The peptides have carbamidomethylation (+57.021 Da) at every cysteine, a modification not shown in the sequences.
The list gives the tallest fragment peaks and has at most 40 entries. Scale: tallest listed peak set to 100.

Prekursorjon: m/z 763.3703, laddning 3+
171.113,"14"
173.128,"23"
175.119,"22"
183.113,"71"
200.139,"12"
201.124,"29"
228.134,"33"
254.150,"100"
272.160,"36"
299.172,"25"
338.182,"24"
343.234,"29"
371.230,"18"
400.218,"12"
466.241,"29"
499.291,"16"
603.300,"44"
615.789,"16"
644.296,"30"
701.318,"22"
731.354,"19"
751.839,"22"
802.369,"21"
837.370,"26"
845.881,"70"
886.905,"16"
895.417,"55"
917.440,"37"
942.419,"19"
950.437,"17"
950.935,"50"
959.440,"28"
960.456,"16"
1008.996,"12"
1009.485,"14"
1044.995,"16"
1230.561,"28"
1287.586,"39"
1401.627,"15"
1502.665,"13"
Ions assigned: 175.119 [y(1) +R]; 338.182 [y(2) +Y]; 466.241 [y(3) +Q]; 603.300 [y(4) +H]; 731.354 [y(5) +Q]; 917.440 [y(6) +W]; 1230.561 [y(9) +PTD]; 615.789 [y(9) 2+]; 1287.586 [y(10) +G]; 644.296 [y(10) 2+]; 1401.627 [y(11) +N]; 701.318 [y(11) 2+]; 1502.665 [y(12) +T]; 751.839 [y(12) 2+]; 802.369 [y(13) 2+ +T]; 845.881 [y(14) 2+ +S]; 895.417 [y(15) 2+ +V]; 959.440 [y(16) 2+ +Q]; 201.124 [b(2) +VT]; 272.160 [b(3) +A]; 371.230 [b(4) +V]; 499.291 [b(5) +Q]; 837.370 [y(14)-NH3 2+]; 886.905 [y(15)-NH3 2+]; 950.437 [y(16)-H2O 2+]; 950.935 [y(16)-NH3 2+]; 183.113 [b(2)-H2O]; 254.150 [b(3)-H2O]; 173.128 [a(2)]; 343.234 [a(4)]; 171.113 [AV internal]; 200.139 [VQ-CO internal]; 228.134 [VQ internal]; 299.172 [AVQ internal]; 400.218 [TAVQ internal]
Best candidate: VTAVQVSTTNGPTDWQHQYR (0.99)
PTMs: none
Chemical formula: C99H150N30O33
Precursor error: -4.0 ppm
Cleavages seen: 16 of 19

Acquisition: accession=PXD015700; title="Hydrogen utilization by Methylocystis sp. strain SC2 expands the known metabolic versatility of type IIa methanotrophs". The material is from Methylocystis hydrogenophila. The study tests whether the type IIa methanotroph Methylocystis sp. strain SC2 can use hydrogen together with methane to raise biomass and protein yield. Cultures were grown at different CH4/O2 ratios with or without added H2, and their proteomes were compared by label-free proteomics. Conditions of this sample: strain: SC2; material: cells. Proteins were cut into peptides with trypsin. Spectra from Q Exactive.